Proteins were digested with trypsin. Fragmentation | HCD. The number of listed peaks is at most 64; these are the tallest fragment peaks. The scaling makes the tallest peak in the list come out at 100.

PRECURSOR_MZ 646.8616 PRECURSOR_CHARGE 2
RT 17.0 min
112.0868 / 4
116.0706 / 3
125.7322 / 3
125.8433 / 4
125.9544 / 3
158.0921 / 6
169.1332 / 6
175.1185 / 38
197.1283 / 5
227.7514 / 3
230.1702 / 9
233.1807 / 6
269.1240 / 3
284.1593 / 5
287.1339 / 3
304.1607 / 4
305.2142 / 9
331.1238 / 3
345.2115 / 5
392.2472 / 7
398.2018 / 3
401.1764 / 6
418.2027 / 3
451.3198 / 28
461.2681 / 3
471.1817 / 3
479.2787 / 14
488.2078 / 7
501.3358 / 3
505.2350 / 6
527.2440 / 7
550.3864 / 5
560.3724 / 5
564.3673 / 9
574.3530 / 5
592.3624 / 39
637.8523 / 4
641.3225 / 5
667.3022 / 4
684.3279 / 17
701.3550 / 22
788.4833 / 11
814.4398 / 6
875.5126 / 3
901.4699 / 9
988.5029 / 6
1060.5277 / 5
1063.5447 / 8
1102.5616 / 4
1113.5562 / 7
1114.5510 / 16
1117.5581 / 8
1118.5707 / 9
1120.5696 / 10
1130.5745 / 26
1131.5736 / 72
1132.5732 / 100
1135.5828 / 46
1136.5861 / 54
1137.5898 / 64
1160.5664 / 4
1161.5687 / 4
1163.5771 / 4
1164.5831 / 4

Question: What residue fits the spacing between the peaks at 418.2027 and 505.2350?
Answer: The gap comes to 87.0323. The residue that fits is serine (S), residue mass 87.0320.

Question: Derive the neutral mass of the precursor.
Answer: Evaluating 2 × (m/z − 1.00728) gives 1291.709 Da.

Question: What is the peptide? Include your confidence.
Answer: [TMTpro]-SSLPVSNER, probability 99%

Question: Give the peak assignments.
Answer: 592.3624 b_3, 175.1185 y_1, 701.3550 y_6, 684.3279 y_6-NH3, 479.2787 b_2, 788.4833 b_5, 564.3673 a_3, 901.4699 y_8, 305.2142 whole tag, 392.2472 b_1, 527.2440 internal PVSNE, 488.2078 y_4-NH3, 814.4398 y_7, 505.2350 y_4, 401.1764 y_3-NH3, 158.0921 y_1-NH3, 574.3530 b_3-H2O, 284.1593 internal PVS, 304.1607 y_2, 112.0868 imm R-NH3, 637.8523 parent-H2O(2+), 287.1339 y_2-NH3, 331.1238 internal SNE, 418.2027 y_3, 398.2018 internal PVSN, 461.2681 b_2-H2O, 875.5126 b_6

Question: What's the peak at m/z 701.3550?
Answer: The annotation at m/z 701.3550 is y_6, which stands for the last 6 residues (PVSNER), charge 1+.

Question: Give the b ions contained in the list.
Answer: b1, b2, b3, b5 and b6.